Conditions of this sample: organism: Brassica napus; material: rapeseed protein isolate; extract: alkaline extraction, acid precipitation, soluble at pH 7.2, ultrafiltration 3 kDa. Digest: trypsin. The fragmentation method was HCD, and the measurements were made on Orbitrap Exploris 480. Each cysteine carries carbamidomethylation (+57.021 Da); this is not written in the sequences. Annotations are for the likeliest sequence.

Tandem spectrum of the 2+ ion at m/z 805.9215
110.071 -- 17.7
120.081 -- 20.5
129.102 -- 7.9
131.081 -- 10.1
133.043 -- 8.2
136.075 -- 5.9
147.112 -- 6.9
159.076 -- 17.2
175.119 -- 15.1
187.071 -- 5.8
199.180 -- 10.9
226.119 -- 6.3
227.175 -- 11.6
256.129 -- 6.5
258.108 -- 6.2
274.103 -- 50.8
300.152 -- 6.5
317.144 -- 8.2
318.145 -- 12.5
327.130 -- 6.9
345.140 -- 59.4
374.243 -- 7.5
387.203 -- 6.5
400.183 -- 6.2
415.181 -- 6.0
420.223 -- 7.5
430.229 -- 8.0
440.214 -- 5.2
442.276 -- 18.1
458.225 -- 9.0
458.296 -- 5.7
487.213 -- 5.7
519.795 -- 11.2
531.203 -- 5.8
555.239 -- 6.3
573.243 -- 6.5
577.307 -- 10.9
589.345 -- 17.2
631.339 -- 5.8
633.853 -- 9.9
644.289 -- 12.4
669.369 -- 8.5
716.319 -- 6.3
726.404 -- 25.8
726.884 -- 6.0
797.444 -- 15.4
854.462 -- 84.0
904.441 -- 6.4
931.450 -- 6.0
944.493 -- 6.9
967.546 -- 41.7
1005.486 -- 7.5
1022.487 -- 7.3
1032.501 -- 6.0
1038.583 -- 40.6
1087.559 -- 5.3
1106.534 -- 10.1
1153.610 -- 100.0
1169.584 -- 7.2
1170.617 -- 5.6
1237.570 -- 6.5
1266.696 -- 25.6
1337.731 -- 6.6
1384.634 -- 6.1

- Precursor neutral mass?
  Taking the proton mass 1.00728 off the m/z and then multiplying by 2 gives 1609.828 Da.

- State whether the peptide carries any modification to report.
  No modification to report.

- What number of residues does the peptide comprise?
  16 residues.

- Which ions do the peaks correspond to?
  175.119 -> y1 +R | 442.276 -> y4 +GPL | 589.345 -> y5 +F | 726.404 -> y6 +H | 797.444 -> y7 +A | 854.462 -> y8 +G | 967.546 -> y9 +L | 1038.583 -> y10 +A | 519.795 -> y10++ | 1153.610 -> y11 +D | 577.307 -> y11++ | 1266.696 -> y12 +I | 633.853 -> y12++ | 1337.731 -> y13 +A | 669.369 -> y13++ | 726.884 -> y14++ +D | 159.076 -> b2 +SA | 274.103 -> b3 +D | 345.140 -> b4 +A | 458.225 -> b5 +I | 644.289 -> b7 +DA | 1022.487 -> b11 | 327.130 -> b4-H2O | 440.214 -> b5-H2O | 555.239 -> b6-H2O | 131.081 -> a2 | 317.144 -> a4 | 430.229 -> a5 | 187.071 -> int AD | 258.108 -> int ADA | 415.181 -> int DAID | 110.071 -> Imm-H | 120.081 -> Imm-F

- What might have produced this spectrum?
  SADAIDALGAHFGPLR 0.99

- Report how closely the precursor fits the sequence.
  The error is +4.5 ppm, given a calculated m/z of 805.9179.

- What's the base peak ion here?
  At m/z 1153.610: y11, corresponding to the last 11 residues (DALGAHFGPLR), charge 1+.

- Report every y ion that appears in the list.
  y1, y4, y5, y6, y7, y8, y9, y10, y11, y12, y13 and y14.